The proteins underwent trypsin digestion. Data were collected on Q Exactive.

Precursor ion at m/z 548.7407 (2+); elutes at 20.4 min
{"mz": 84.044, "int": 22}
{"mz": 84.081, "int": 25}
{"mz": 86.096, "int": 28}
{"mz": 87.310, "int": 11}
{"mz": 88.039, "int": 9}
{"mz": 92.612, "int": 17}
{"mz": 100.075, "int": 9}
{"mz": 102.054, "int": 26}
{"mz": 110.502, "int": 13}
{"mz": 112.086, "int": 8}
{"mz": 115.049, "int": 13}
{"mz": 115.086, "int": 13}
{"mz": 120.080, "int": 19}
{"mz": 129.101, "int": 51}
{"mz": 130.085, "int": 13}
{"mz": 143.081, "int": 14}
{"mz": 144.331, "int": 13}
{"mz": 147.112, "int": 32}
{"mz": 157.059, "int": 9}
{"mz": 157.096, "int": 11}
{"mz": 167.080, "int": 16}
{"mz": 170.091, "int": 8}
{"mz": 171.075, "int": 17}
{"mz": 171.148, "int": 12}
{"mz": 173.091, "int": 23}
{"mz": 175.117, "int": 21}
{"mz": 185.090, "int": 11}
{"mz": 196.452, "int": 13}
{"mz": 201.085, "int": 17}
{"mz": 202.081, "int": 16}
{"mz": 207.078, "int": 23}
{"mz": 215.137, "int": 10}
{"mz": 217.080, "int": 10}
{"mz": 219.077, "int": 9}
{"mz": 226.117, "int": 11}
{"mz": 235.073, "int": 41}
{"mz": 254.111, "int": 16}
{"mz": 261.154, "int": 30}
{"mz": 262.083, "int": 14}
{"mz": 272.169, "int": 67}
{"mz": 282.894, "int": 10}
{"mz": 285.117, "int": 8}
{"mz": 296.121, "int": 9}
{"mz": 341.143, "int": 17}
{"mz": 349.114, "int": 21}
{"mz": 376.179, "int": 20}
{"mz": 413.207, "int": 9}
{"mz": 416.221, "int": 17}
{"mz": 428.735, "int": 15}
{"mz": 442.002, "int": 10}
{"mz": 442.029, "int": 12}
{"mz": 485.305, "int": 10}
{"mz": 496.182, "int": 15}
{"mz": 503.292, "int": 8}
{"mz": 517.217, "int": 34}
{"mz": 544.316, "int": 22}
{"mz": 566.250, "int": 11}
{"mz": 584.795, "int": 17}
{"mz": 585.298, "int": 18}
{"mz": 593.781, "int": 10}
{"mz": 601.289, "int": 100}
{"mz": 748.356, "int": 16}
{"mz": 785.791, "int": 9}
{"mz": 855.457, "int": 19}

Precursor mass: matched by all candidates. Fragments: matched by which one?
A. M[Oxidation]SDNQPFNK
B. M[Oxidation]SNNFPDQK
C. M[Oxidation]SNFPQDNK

C

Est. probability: 99%
Assigned peaks:
84.044  Imm-Q-NH3
84.081  Imm-K-NH3
88.039  Imm-D
120.080  Imm-F
129.101  y1-H2O
130.085  y1-NH3
147.112  y1
171.075  b2-CH4SO
207.078  a2
235.073  b2
261.154  y2
285.117  b3-CH4SO
341.143  internal-PQD
349.114  b3
376.179  y3
496.182  b4
601.289  y5
748.356  y6